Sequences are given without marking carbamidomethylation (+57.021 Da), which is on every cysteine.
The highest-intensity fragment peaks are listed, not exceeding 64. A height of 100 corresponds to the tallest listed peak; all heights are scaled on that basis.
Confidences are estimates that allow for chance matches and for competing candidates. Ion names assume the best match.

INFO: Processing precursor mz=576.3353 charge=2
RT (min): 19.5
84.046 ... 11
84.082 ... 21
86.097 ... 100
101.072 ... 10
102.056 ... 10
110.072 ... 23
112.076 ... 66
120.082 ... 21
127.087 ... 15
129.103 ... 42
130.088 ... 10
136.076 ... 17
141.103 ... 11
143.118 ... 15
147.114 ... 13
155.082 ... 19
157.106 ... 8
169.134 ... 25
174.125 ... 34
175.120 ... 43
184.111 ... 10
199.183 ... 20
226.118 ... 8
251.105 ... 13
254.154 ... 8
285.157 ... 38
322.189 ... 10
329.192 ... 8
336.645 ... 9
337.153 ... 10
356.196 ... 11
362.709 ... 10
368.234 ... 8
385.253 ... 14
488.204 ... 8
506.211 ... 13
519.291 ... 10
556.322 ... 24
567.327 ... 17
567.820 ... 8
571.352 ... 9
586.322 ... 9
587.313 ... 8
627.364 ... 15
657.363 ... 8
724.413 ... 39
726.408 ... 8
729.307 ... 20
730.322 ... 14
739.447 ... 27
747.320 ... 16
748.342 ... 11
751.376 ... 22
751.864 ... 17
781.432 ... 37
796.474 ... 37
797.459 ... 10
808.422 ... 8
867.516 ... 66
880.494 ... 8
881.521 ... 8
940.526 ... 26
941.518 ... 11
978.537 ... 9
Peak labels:
* 175.120 = y(1) +R
* 385.253 = y(3) +PL
* 571.352 = y(5) +SV
* 739.447 = y(7) +PA
* 796.474 = y(8) +G
* 867.516 = y(9) +A
* 285.157 = b(2) +K(+27.99)Q
* 356.196 = b(3) +A
* 368.234 = y(3)-NH3
* 978.537 = y(10)-NH3
* 129.103 = a(1)
* 567.327 = prec-H2O(2+)
* 567.820 = prec-NH3(2+)
* 226.118 = AGP internal
* 84.046 = Imm-Q-NH3
* 86.097 = Imm-L/I
* 101.072 = Imm-Q
Peptide matches:
1. K(+27.99)QAGPASVPLR (90%)
Observed mass: 1150.656 Da | Order taken from the database: K1-Q2, P5-A6, S7-V8, P9-L10

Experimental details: The sample comes from Homo sapiens. The protease used was trypsin. Spectra were acquired by HCD fragmentation; the instrument was Q Exactive HF.